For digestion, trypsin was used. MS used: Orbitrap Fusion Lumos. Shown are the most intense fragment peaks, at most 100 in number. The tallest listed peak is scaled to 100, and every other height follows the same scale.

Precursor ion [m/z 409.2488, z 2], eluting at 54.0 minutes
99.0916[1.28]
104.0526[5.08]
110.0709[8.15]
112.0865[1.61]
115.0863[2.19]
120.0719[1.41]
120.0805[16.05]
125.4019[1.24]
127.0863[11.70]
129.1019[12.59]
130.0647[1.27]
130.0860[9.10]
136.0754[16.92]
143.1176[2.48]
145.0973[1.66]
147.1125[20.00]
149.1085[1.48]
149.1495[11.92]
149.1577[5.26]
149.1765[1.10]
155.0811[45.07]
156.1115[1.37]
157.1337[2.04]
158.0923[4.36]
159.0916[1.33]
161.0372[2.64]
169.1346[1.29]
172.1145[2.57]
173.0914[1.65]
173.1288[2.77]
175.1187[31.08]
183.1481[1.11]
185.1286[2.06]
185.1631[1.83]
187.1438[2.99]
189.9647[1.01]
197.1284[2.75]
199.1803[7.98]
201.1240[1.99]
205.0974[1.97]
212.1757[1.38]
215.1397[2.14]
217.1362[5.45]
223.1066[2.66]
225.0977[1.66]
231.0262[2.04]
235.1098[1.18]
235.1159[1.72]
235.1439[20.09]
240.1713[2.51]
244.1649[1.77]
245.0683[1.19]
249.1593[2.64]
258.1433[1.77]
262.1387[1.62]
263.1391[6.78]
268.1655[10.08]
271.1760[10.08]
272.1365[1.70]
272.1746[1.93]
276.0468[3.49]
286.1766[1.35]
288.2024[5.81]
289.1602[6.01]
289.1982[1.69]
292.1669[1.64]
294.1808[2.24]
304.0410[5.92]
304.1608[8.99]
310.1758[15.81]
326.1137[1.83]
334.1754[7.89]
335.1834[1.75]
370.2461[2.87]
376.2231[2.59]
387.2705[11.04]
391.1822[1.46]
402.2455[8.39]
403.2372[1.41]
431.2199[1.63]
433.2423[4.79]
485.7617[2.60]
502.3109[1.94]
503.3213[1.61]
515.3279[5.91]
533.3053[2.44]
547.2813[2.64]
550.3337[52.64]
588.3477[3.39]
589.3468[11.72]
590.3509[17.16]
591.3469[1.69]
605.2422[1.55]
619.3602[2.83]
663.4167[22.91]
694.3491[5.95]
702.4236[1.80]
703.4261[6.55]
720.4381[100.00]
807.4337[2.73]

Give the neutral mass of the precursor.
816.483 Da, from (m/z − 1.00728) × 2.

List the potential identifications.
PGIYVLR - secure, 99%

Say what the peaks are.
175.1187 (y1) | 288.2024 (y2) | 387.2705 (y3) | 550.3337 (y4) | 663.4167 (y5) | 720.4381 (y6) | 155.0811 (b2) | 268.1655 (b3) | 158.0923 (y1-17) | 271.1760 (y2-17) | 370.2461 (y3-17) | 533.3053 (y4-17) | 127.0863 (a2) | 240.1713 (a3) | 235.1439 (internal YV-28) | 263.1391 (internal YV) | 334.1754 (internal GIY) | 376.2231 (internal IYV) | 433.2423 (internal GIYV) | 112.0865 (immonium R-17) | 136.0754 (immonium Y)

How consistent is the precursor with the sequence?
Theoretical m/z = 409.2502, thus error = -3.3 ppm.

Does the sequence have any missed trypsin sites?
There are none.